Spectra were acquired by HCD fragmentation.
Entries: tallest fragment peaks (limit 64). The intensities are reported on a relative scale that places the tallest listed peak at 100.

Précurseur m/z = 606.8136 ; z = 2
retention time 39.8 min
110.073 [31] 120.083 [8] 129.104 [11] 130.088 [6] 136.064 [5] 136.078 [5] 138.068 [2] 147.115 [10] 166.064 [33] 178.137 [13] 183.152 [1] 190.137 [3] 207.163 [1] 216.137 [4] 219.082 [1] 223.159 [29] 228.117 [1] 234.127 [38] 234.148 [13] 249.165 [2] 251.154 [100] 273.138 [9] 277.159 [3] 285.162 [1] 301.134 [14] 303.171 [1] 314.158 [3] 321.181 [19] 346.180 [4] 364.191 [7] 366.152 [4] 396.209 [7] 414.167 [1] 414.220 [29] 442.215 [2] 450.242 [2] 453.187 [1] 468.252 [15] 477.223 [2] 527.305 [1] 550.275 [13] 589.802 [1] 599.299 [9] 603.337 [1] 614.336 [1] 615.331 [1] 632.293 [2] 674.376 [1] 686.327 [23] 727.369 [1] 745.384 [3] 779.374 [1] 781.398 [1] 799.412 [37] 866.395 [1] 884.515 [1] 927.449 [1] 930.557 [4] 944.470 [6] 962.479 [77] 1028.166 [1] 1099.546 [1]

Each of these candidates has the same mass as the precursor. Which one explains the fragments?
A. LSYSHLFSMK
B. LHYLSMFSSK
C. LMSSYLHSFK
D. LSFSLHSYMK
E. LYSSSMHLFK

Candidate B. Number of matched b and y ions: 4 for A, 14 for B, 3 for C, 3 for D and 5 for E.

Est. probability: 0.99
Ions assigned: [(251.154, "b2"), (962.479, "y8"), (799.412, "y7"), (110.073, "imm H"), (414.220, "b3"), (223.159, "a2"), (686.327, "y6"), (321.181, "y3"), (468.252, "y4"), (301.134, "int HY"), (550.275, "y9^2"), (234.148, "y2"), (129.104, "y1-H2O"), (147.115, "y1"), (599.299, "y5"), (273.138, "int HY-CO"), (120.083, "imm F"), (396.209, "b3-H2O"), (364.191, "b6-H2O^2"), (944.470, "y8-H2O"), (130.088, "y1-NH3"), (136.078, "imm Y"), (216.137, "y2-H2O"), (366.152, "int SMF"), (277.159, "int YL"), (745.384, "b6"), (249.165, "int YL-CO"), (450.242, "y4-H2O"), (781.398, "y7-H2O"), (614.336, "b5"), (303.171, "y3-H2O"), (453.187, "int SMFS"), (219.082, "int SM"), (727.369, "b6-H2O"), (1099.546, "y9"), (527.305, "b4")]